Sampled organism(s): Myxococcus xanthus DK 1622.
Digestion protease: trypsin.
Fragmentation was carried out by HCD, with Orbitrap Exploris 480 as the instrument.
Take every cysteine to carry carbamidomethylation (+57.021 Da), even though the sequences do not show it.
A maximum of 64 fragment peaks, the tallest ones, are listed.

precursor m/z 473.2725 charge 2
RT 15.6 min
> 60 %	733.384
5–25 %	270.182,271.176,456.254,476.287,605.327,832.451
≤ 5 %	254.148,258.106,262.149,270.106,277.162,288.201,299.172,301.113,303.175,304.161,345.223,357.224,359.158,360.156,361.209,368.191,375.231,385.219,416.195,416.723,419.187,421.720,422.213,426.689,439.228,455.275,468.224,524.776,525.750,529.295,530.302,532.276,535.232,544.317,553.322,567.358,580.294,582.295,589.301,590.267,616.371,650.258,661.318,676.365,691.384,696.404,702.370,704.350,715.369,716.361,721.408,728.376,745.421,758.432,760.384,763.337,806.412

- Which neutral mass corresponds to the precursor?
  Neutral mass = 2 × (m/z − 1.00728) = 944.530 Da.

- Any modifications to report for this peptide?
  No modifications to list.

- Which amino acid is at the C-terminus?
  Arginine, R.

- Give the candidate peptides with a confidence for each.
  LVGAETLSR (prob. 99%)

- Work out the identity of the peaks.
  258.106 int. GAE, 262.149 y2, 270.182 b3, 357.224 y3-H2O, 359.158 int. GAET, 375.231 y3, 416.723 y8++, 476.287 y4, 605.327 y5, 676.365 y6, 715.369 y7-H2O, 716.361 y7-NH3, 733.384 y7, 832.451 y8
Probable co-eluting peptide: SRLPLEPAHIQR/3 at m/z 472.94, with 303.175 y2, 553.322 y4, 567.358 b5, 696.404 b6, 721.408 y6